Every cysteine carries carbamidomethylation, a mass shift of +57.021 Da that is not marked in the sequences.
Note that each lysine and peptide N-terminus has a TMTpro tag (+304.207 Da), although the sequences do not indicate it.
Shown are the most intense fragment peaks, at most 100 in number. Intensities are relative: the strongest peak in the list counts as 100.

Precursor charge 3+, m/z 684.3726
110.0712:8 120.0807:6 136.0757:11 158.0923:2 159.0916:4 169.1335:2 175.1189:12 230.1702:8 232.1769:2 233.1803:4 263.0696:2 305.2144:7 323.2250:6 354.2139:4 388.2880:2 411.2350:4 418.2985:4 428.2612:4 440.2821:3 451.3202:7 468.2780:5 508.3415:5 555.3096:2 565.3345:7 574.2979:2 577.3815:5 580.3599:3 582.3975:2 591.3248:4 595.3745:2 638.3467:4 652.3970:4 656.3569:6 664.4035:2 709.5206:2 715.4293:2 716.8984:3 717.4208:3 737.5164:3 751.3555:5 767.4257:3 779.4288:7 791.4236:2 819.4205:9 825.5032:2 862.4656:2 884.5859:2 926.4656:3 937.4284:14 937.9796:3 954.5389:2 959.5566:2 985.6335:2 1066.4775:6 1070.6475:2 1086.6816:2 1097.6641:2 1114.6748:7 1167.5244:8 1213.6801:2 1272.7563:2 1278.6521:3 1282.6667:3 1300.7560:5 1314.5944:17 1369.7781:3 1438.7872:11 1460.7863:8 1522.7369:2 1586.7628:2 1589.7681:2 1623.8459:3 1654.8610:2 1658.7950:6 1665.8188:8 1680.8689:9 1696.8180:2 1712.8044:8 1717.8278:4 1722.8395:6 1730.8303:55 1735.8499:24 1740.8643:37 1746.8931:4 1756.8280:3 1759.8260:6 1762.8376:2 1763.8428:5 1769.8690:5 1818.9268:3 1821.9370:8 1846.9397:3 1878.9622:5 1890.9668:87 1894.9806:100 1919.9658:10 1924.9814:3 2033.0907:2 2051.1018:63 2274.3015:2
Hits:
* KFTEWCYGPVR	almost certain
Modifications: only the fixed ones
Theoretical neutral mass: 2050.0955 Da
Intensity explained: 28%
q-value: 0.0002
Precursor neutral mass: 2050.096 Da
Order taken from the database: P9-V10
Interpreted peaks:
2051.1018: precursor
1314.5944: y10
937.4284: y7
175.1189: y1
136.0757: immonium Y
1680.8689: b8
1167.5244: y9
1460.7863: b6
1114.6748: b4
305.2144: cleaved tag
1066.4775: y8
120.0807: immonium F
751.3555: y6
1300.7560: b5
159.0916: immonium W
428.2612: y4
591.3248: y5
354.2139: y3-NH3
411.2350: y4-NH3
737.5164: b1
1623.8459: b7
1272.7563: a5
985.6335: b3
884.5859: b2
1086.6816: a4
158.0923: y1-NH3
709.5206: a1
574.2979: y5-NH3

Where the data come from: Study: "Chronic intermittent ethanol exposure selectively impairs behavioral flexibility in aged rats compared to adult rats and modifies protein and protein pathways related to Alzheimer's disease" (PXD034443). organism=Rattus norvegicus. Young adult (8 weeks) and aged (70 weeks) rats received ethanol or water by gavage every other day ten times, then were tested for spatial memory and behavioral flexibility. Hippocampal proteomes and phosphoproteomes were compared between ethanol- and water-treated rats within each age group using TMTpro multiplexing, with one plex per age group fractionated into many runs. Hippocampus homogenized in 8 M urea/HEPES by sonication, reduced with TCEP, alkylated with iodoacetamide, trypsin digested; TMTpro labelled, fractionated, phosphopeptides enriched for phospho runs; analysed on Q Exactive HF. Sample conditions: material: hippocampus; time: young adult (8 weeks old at start); tmt mix: ethanol gavage and water gavage rats; fraction: 17. Protease used: trypsin. MS/MS acquired on Q Exactive HF.